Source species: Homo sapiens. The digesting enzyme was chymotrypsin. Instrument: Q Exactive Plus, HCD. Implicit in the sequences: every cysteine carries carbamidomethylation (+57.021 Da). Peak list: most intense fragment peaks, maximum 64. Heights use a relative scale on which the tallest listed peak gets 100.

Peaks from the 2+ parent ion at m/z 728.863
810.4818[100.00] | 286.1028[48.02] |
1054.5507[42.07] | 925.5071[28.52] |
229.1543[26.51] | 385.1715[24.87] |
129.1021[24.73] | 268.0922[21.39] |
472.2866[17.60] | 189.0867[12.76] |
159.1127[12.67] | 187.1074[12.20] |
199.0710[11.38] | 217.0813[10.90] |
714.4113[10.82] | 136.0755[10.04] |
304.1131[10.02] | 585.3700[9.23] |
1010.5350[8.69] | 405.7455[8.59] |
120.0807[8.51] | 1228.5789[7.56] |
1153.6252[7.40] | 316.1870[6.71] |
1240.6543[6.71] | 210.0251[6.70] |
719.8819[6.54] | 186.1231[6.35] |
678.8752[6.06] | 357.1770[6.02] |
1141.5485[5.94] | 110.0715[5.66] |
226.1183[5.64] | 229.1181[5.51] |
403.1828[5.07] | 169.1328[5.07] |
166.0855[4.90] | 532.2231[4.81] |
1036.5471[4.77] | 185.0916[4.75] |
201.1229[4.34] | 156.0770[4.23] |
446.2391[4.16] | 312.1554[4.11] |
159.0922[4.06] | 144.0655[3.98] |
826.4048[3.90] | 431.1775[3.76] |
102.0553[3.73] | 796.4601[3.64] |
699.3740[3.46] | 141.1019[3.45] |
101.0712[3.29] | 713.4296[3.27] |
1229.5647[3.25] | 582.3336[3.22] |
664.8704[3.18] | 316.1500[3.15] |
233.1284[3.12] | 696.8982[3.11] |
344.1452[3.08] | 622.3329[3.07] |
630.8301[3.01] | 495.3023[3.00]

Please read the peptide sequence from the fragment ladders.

Precursor record: m/z 728.863 | charge 2+ | neutral mass 1455.711 Da.

y series | from C-terminus | start H2O + H+ (19.018):
y2 229.1543: +210.1365 = a gap that fits L/I + P (order open)
y3 316.1870: +87.0327 = S
y4 472.2866: +156.0996 = R
y5 585.3700: +113.0834 = L/I
y6 713.4296: +128.0596 = Q
y7 810.4818: +97.0522 = P
y8 925.5071: +115.0253 = D
y9 1054.5507: +129.0436 = E
y10 1153.6252: +99.0745 = V
y11 1240.6543: +87.0291 = S
Subtract the last y ion from the whole peptide (MH+): 216.06 = a gap that fits D + T, or E + S (order open)

b series read N-terminus first; origin at a proton (1.007):
b2 217.0813: +216.0740 = a gap that fits D + T, or E + S (order open)
b3 304.1131: +87.0318 = S
b4 403.1828: +99.0697 = V
b5 532.2231: +129.0403 = E
b 1141.5485: +609.3254 = residues not identified by this step
b 1228.5789: +87.0304 = S
Remaining mass between the last b ion and MH+ - H2O: 210.13 = a gap that fits L/I + P (order open)

Sequence with mass gaps: [216.0740 Da]SVEDPQLRS[210.1365 Da]. L stands for leucine or isoleucine, which have the same mass.

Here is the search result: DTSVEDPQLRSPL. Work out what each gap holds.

216.0740: DT, 216.075 by calculation
210.1365: PL, 210.137 by calculation
Whole peptide: calculated 1455.721 Da, measured 1455.711.

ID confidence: very high
Fragment ions: 229.1543: y2 +PL; 316.1870: y3 +S; 472.2866: y4 +R; 585.3700: y5 +L; 713.4296: y6 +Q; 810.4818: y7 +P; 405.7455: y7 2+; 925.5071: y8 +D; 1054.5507: y9 +E; 1153.6252: y10 +V; 1240.6543: y11 +S; 217.0813: b2 +DT; 304.1131: b3 +S; 403.1828: b4 +V; 532.2231: b5 +E; 1141.5485: b10; 1228.5789: b11 +S; 1036.5471: y9-H2O; 199.0710: b2-H2O; 286.1028: b3-H2O; 385.1715: b4-H2O; 189.0867: a2; 159.1127: internal SV-CO; 185.0916: internal SP; 187.1074: internal SV; 201.1229: internal VE-CO; 226.1183: internal PQ; 229.1181: internal VE; 316.1500: internal SVE; 344.1452: internal VED; 431.1775: internal SVED; 495.3023: internal PQLR; 582.3336: internal PQLRS; 101.0712: imm(Q); 102.0553: imm(E)